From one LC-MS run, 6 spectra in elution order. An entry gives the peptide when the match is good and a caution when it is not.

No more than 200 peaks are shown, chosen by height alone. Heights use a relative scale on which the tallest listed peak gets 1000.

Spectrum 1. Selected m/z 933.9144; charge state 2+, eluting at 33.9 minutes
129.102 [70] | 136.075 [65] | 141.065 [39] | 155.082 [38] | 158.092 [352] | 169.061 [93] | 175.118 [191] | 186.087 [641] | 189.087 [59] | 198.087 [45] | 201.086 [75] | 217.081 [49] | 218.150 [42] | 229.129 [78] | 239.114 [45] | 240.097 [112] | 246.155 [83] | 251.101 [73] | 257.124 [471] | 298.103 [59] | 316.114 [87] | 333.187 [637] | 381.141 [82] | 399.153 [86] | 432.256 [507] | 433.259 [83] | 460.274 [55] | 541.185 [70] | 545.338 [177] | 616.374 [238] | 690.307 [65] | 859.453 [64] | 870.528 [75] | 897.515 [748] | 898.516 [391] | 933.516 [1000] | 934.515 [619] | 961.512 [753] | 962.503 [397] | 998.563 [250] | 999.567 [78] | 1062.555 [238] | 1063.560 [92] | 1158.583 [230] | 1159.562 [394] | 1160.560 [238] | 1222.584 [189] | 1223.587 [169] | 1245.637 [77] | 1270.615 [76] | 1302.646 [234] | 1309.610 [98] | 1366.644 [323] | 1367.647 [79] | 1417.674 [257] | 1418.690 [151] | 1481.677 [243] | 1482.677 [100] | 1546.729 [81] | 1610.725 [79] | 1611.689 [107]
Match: NAAEDGSC(+57.02)TPTM(+15.99)AIVSAR, 99%
Monoisotopic mass: 1865.8248 Da
Explained intensity: 68%
Residues the ladder does not order: N1-A2, P10-M12
Fragment assignments:
  175.118 y1 +R
  246.155 y2 +A
  333.187 y3 +S
  432.256 y4 +V
  545.338 y5 +I
  616.374 y6 +A
  961.512 y9 +PTM(+15.99)
  1062.555 y10 +T
  1222.584 y11 +C(+57.02)
  1309.610 y12 +S
  1366.644 y13 +G
  1481.677 y14 +D
  1610.725 y15 +E
  186.087 b2 +NA
  257.124 b3 +A
  897.515 y9-CH4SO
  998.563 y10-CH4SO
  1158.583 y11-CH4SO
  1302.646 y13-CH4SO
  1417.674 y14-CH4SO
  169.061 b2-NH3
  239.114 b3-H2O
  240.097 b3-NH3
  541.185 b6-NH3
  158.092 a2
  229.129 a3
  201.086 internal AE
  298.103 internal AED-H2O
  316.114 internal AED
  433.259 y4 iso1
  898.516 y9-CH4SO iso1
  999.567 y10-CH4SO iso1
  1063.560 y10 iso1
  1223.587 y11 iso1
  1367.647 y13 iso1
  1482.677 y14 iso1

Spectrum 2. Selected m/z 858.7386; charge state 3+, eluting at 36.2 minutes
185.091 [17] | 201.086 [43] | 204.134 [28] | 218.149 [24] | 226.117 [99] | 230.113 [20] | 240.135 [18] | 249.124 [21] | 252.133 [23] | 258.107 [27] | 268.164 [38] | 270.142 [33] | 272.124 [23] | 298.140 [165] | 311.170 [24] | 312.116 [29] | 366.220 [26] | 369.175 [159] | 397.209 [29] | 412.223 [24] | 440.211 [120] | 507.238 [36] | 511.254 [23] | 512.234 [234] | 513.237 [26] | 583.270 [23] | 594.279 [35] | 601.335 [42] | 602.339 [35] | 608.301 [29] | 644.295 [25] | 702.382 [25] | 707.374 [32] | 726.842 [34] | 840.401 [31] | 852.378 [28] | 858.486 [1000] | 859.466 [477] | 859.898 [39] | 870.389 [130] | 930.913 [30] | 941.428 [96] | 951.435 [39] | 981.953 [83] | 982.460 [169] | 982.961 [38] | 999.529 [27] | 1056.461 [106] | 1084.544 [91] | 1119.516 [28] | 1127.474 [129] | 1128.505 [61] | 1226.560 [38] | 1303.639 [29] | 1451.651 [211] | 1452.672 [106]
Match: ATPAEAAPAVEDPQVADAPEHTSDGK, 90%
Monoisotopic mass: 2573.1882 Da
Explained intensity: 47%
Protein: Ribosomal RNA small subunit methyltransferase NEP1 (PANT1444_LOCUS10719, A0A7S0HQ06)
Residues the ladder does not order: A1-P3, A4-A7, P8-D12, P13-Q14, P19-E20, T22-S23, G25-K26
Fragment assignments:
  204.134 y2 +GK
  507.238 y5 +TSD
  644.295 y6 +H
  870.389 y8 +PE
  941.428 y9 +A
  1056.461 y10 +D
  1127.474 y11 +A
  1226.560 y12 +V
  1451.651 y14 +PQ
  981.953 y19 2+
  270.142 b3 +ATP
  1128.505 b23 2+
  852.378 y8-H2O
  252.133 b3-H2O
  594.279 b7-H2O
  1119.516 b23-H2O 2+
  240.135 internal AAP
  258.107 internal ADA
  268.164 internal PAV
  272.124 internal AEA
  298.140 internal PAE
  311.170 internal AAPA
  369.175 internal PAEA
  397.209 internal PAVE
  440.211 internal DPQV
  512.234 internal PAVED
  513.237 internal PAVED iso1
  982.460 y19 2+ iso1
  982.961 y19 2+ iso2

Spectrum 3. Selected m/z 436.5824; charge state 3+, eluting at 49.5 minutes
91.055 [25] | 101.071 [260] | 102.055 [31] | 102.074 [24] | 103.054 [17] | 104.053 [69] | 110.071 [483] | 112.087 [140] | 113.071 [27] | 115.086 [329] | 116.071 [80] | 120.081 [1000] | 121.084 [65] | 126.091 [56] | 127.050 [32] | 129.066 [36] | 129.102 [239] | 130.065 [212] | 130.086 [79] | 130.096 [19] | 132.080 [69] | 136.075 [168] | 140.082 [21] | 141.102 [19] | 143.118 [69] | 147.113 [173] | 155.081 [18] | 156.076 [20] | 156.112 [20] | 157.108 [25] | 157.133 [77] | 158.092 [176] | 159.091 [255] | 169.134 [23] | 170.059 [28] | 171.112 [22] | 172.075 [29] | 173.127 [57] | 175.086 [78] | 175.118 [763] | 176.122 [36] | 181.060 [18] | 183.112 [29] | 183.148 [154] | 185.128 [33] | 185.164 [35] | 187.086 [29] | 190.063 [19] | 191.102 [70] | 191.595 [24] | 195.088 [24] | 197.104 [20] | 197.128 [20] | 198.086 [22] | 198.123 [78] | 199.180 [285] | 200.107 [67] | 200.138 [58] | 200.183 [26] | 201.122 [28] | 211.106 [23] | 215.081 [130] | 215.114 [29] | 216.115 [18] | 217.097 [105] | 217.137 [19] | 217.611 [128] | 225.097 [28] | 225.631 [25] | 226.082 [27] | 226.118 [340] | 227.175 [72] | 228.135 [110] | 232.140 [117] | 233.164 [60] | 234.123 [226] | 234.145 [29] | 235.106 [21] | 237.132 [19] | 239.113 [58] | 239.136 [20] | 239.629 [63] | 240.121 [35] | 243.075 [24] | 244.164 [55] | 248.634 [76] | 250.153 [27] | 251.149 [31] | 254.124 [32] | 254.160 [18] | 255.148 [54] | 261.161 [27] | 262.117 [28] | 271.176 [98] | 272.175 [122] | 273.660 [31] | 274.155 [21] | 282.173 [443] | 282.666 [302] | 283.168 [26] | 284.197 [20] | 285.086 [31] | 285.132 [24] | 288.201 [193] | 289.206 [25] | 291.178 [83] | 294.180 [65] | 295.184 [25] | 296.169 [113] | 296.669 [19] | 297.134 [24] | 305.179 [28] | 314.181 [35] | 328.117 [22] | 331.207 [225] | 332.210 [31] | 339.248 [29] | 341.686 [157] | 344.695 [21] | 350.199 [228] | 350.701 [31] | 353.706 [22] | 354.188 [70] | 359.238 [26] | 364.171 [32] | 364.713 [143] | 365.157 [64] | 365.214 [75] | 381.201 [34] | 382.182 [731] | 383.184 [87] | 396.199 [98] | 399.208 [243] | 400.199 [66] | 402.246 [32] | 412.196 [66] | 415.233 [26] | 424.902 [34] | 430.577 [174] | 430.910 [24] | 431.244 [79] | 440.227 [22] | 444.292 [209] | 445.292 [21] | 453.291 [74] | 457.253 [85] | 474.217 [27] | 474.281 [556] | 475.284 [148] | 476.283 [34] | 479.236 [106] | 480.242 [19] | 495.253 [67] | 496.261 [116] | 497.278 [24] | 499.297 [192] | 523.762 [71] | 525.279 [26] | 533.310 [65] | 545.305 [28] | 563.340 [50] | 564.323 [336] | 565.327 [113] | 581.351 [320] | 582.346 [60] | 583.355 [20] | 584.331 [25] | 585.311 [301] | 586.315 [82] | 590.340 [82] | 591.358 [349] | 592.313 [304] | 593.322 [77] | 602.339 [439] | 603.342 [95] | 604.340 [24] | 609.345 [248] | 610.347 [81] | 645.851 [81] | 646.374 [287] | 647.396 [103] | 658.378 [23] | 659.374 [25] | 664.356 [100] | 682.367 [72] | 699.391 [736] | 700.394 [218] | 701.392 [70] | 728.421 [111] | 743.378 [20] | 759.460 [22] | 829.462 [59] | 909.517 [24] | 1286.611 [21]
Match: LHTHLPISPHR, 80% or LHTHLPIPSHR, 5%
Two adjacent residues could be the other way round.
Fragment assignments (first sequence):
  175.118 y1 +R
  496.261 y4 +SPH
  248.634 y4 2+
  609.345 y5 +I
  305.179 y5 2+
  353.706 y6 2+ +P
  251.149 b2 +LH
  602.339 b5 +THL
  699.391 b6 +P
  350.199 b6 2+
  157.108 y1-H2O
  158.092 y1-NH3
  479.236 y4-NH3
  239.629 y4-H2O 2+
  240.121 y4-NH3 2+
  592.313 y5-NH3
  296.169 y5-H2O 2+
  344.695 y6-H2O 2+
  584.331 b5-H2O
  430.577 precursor-H2O 3+
  110.071 immonium H
  112.087 immonium R-NH3
  176.122 y1 iso1
  296.669 y5-H2O 2+ iso1
  350.701 b6 2+ iso1
  430.910 precursor-H2O 3+ iso1
  480.242 y4-NH3 iso1
  603.342 b5 iso1
  604.340 b5 iso2
  610.347 y5 iso1
  700.394 b6 iso1
  701.392 b6 iso2

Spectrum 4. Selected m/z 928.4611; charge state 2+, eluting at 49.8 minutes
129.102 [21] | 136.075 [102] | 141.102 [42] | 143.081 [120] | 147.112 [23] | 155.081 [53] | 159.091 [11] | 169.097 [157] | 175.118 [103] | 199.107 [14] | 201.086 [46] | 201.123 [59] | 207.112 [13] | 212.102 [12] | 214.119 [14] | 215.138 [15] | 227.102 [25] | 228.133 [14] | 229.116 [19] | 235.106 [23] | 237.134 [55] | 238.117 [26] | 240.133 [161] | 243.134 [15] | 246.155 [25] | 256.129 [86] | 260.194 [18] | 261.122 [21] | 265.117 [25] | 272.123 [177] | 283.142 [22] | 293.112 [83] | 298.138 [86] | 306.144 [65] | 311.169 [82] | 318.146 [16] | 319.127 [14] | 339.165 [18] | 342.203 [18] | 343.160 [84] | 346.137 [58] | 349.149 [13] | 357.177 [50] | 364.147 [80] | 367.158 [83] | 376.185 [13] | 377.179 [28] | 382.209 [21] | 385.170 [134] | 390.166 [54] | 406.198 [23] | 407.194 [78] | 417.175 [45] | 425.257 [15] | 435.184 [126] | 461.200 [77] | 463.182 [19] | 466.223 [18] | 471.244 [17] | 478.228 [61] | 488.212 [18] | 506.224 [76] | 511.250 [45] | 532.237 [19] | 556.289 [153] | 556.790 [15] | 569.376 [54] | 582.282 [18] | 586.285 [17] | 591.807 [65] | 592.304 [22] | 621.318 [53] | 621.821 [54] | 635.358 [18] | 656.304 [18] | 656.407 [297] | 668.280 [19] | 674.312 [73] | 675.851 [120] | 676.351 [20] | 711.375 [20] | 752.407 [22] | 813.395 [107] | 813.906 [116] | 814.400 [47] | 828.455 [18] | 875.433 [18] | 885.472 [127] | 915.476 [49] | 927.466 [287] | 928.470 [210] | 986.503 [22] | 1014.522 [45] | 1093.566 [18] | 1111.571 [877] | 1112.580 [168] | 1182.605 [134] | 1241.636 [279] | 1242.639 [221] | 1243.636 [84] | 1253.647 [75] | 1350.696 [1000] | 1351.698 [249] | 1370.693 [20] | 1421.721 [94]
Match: AAEYAPAAPEGGDSPLIAR, 99%
Monoisotopic mass: 1854.9112 Da
Explained intensity: 65%
Protein: Uncharacterized protein (PANT1444_LOCUS252, A0A7S0DV97)
Residues the ladder does not order: G12-D13, P15-I17
Fragment assignments:
  175.118 y1 +R
  246.155 y2 +A
  569.376 y5 +PLI
  656.407 y6 +S
  828.455 y8 +GD
  885.472 y9 +G
  1014.522 y10 +E
  1111.571 y11 +P
  556.289 y11 2+
  1182.605 y12 +A
  591.807 y12 2+
  1253.647 y13 +A
  1350.696 y14 +P
  675.851 y14 2+
  711.375 y15 2+ +A
  143.081 b2 +AA
  272.123 b3 +E
  435.184 b4 +Y
  506.224 b5 +A
  674.312 b7 +PA
  1093.566 y11-H2O
  417.175 b4-H2O
  488.212 b5-H2O
  656.304 b7-H2O
  407.194 a4
  478.228 a5
  141.102 internal AP-CO
  169.097 internal AP
  199.107 internal PE-CO
  201.086 internal AE
  207.112 internal YA-CO
  227.102 internal PE
  235.106 internal YA
  240.133 internal APA
  265.117 internal EY-CO
  293.112 internal EY
  298.138 internal APE
  311.169 internal APAA
  346.137 internal AEY-H2O
  364.147 internal AEY
  461.200 internal EYAP
  136.075 immonium Y
  556.790 y11 2+ iso1
  592.304 y12 2+ iso1
  676.351 y14 2+ iso1
  1112.580 y11 iso1
  1351.698 y14 iso1

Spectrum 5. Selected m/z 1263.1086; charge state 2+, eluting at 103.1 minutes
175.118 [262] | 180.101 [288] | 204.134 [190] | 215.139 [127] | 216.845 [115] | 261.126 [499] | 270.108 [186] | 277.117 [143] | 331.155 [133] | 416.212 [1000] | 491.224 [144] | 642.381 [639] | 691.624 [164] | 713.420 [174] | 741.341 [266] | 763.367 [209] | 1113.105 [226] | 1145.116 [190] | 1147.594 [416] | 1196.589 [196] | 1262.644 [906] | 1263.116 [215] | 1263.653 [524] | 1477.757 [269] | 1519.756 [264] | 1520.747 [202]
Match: LM(+15.99)FETPGDVSGEVLATVTM(+15.99)VPDGK, 90%
Monoisotopic mass: 2524.2077 Da
Explained intensity: 39%
Residues the ladder does not order: L1-M2, F3-V9, S10-V13, L14-V17, T18-V20, P21-D22, G23-K24
Fragment assignments:
  204.134 y2 +GK
  416.212 y4 +PD
  763.367 y7 +TM(+15.99)V
  1147.594 y11
  1519.756 y15
  261.126 b2 +LM(+15.99)
  270.108 internal PGD
  277.117 internal FE
  1520.747 y15 iso1

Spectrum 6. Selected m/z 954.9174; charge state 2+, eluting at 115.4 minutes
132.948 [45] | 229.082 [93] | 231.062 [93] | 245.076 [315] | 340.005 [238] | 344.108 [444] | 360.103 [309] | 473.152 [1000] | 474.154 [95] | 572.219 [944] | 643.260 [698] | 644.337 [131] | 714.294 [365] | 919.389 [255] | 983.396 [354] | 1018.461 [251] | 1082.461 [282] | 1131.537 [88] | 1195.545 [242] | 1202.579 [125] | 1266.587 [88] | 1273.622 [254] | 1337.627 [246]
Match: (+42.01)-ADDEVAALVC(+57.02)DNGSGM(+15.99)VK, 90%
Monoisotopic mass: 1907.8241 Da
Explained intensity: 95%
Protein: Actin (PANT1444_LOCUS18605, A0A6T7U5C1)
Residues the ladder does not order: A1-D2, C10-K18
Fragment assignments:
  983.396 y9
  1082.461 y10 +V
  1195.545 y11 +L
  1266.587 y12 +A
  1337.627 y13 +A
  229.082 b2 +(+42.01)-AD
  344.108 b3 +D
  473.152 b4 +E
  572.219 b5 +V
  643.260 b6 +A
  714.294 b7 +A
  644.337 y7-CH4SO
  919.389 y9-CH4SO
  1018.461 y10-CH4SO
  1202.579 y12-CH4SO
  1273.622 y13-CH4SO
  231.062 internal DD
  245.076 internal DE
  360.103 internal DDE
  474.154 b4 iso1

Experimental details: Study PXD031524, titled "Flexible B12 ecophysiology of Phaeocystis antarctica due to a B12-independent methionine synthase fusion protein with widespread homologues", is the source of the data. Organism of origin: Phaeocystis antarctica. The study examines how the Antarctic haptophyte Phaeocystis antarctica responds to a matrix of iron and vitamin B12 conditions, testing whether it requires B12. Cultures were analysed by label-free shotgun proteomics with proteogenomics, which detected a B12-independent methionine synthase fusion protein (MetE-fusion). The digestion used trypsin. The mass spectrometer used for acquisition was Q Exactive.